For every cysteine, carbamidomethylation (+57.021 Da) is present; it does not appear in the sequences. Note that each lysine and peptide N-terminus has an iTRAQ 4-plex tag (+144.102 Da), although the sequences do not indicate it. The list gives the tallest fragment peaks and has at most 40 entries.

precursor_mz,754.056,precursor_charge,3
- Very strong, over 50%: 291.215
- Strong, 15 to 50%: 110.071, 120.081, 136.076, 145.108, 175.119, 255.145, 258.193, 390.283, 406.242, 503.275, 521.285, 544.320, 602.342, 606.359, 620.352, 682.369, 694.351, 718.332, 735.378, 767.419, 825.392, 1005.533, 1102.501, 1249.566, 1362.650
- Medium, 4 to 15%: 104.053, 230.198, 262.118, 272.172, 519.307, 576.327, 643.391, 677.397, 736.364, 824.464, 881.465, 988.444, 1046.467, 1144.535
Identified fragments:
291.215	y1 +K
406.242	y2 +D
606.359	y4 +SI
1005.533	y8
503.275	y8^2+
521.285	b3 +QFT
620.352	b4 +V
767.419	b5 +F
881.465	b6 +N
602.342	b4-H2O
262.118	internal FN
120.081	F immonium
145.108	tag ion
Peptide candidates:
1. QFTVFNCTLPSNTSIDK (confident)
PTMs: only the fixed ones
Formula: C94[13C]6H158N24[15N]2O31S
Explained intensity: 45%
Bond coverage: 8 of 16
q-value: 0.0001
Protein match: Dynein axonemal heavy chain 8 (Dnah8, Q91XQ0)
Taxon: Mus musculus
Observed mass: 2259.146 Da
Residues the ladder does not order: Q1-T3, C7-L9, P10-T13, S14-I15

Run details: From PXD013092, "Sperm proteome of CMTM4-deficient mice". Sample organism: Mus musculus. Recorded for this sample: material: sperm; itraq mix: Cmtm4 knockout and wild type. For digestion, trypsin was used. The instrument in this experiment was Q Exactive.